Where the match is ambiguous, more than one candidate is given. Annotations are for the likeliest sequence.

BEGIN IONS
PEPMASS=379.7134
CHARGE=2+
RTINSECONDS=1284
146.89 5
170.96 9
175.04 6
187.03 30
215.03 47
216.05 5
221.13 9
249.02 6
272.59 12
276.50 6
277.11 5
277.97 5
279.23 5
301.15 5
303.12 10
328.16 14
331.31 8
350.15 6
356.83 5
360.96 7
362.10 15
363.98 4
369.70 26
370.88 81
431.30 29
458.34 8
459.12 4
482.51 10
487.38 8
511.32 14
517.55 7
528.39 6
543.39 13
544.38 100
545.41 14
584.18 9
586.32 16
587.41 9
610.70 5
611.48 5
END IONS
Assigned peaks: y1 175.04, y2 303.12, y4 487.38, y5 544.38, b2 215.03, parent-H2O 2+ 370.88, y5 iso1 545.41
Proposed sequence: ITGPSQR
P(correct): 65%
Could also be: another sequence or form 35%

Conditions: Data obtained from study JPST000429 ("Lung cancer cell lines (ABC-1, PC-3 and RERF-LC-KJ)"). organism=Homo sapiens. The protease here was trypsin. Setup: LTQ Orbitrap, CID. Fragment m/z values are accurate only to about 0.5.